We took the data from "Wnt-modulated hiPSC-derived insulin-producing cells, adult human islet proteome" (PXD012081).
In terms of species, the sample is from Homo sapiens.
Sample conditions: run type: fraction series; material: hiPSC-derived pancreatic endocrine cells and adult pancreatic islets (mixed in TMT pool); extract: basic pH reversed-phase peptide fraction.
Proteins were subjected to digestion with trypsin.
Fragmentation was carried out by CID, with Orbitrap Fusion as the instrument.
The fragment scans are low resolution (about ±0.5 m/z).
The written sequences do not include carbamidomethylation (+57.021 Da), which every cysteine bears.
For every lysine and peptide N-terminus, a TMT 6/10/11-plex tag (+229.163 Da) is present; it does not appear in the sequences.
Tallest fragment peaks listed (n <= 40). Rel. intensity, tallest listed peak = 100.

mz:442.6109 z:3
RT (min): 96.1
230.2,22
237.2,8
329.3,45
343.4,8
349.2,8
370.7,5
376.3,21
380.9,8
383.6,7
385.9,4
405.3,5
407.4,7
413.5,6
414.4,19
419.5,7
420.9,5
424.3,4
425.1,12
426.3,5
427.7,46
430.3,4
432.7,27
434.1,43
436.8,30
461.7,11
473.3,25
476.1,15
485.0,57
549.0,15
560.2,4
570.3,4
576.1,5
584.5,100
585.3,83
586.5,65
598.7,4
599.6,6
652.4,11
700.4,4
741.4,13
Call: SRSPHRK
Match confidence: 90%
Competing matches: none found
Modifications: only the fixed ones; Explained intensity: 26%; Backbone bonds with an ion: 4 of 6; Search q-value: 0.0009; Protein: Cyclin-dependent kinase 12 (CDK12, Q9NYV4); Organism: Homo sapiens; Observed mass: 1324.811 Da
Marked peaks: 237.2: b2^2; 329.3: b4^2; 376.3: y1; 427.7: y5^2; 436.8: parent-H2O^3; 473.3: b2; 476.1: b6^2; 560.2: b3; 652.4: y3-NH3